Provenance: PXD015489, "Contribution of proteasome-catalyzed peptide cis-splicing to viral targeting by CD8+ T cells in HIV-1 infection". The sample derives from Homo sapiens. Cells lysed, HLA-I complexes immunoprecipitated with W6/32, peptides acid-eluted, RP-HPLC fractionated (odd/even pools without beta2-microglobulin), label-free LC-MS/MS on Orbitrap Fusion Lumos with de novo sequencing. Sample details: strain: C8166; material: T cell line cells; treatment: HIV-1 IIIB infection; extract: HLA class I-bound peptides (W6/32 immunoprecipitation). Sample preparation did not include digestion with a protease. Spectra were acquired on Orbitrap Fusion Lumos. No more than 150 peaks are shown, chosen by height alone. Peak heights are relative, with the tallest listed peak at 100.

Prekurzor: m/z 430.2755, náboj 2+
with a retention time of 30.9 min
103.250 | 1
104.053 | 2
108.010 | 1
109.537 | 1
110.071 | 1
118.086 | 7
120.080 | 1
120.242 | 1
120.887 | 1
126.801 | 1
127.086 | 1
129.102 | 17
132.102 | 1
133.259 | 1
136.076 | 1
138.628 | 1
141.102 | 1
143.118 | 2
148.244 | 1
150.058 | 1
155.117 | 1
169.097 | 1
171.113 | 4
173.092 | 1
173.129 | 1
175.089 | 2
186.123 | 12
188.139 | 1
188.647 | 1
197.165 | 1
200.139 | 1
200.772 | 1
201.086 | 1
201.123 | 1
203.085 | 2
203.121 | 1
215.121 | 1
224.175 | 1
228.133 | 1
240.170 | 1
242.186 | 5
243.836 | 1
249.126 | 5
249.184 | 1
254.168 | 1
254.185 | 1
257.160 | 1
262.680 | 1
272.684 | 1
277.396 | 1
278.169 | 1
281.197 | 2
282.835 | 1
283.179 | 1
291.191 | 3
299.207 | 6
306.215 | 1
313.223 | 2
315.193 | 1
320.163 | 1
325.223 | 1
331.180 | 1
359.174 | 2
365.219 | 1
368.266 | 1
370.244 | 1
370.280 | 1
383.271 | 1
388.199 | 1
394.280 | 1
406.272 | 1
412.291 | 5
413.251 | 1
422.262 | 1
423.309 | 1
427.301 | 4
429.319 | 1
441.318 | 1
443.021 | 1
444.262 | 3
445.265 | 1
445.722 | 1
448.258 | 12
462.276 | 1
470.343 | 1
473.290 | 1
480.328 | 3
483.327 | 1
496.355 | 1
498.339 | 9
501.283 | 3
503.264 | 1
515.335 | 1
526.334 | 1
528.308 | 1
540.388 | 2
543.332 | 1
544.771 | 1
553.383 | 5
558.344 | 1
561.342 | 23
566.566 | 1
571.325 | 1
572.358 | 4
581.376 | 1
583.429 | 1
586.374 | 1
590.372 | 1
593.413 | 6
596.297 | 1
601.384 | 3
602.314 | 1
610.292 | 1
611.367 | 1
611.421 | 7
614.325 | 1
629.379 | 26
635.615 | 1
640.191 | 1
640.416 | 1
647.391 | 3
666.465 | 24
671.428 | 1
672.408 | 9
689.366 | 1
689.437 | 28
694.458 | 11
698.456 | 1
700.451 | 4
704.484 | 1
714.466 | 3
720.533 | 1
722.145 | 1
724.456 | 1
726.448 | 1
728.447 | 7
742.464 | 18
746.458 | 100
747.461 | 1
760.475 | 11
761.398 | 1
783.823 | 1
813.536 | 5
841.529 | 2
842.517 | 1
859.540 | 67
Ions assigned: 118.086 = y1 +V, 249.126 = y2 +M, 320.163 = y3 +A, 448.258 = y4 +K, 561.342 = y5 +I, 689.437 = y6 +K, 746.458 = y7 +G, 171.113 = b2 +IG, 299.207 = b3 +K, 412.291 = b4 +I, 540.388 = b5 +K, 611.421 = b6 +A, 306.215 = b6++, 742.464 = b7 +M, 672.408 = y6-NH3, 365.219 = y7-NH3++, 281.197 = b3-H2O, 394.280 = b4-H2O, 593.413 = b6-H2O, 724.456 = b7-H2O, 143.118 = a2, 583.429 = a6, 714.466 = a7, 859.540 = p, 175.089 = int. AM-CO, 186.123 = int. GK, 200.139 = int. KA, 203.085 = int. AM, 242.186 = int. KI, 313.223 = int. IKA, 331.180 = int. KAM, 370.280 = int. KIK, 427.301 = int. GKIK, 441.318 = int. KIKA, 444.262 = int. IKAM, 104.053 = immonium M, 445.265 = int. IKAM isotope, 747.461 = y7 isotope
Interpretation: IGKIKAMV, 99%
Mods: none; Theoretical neutral mass: 858.5361 Da; Explained intensity: 65%; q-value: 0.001; From protein: Protein Niban 1 (NIBAN1, Q9BZQ8); Organism: Homo sapiens; Observed mass: 858.536 Da; Stretches of unproven order: none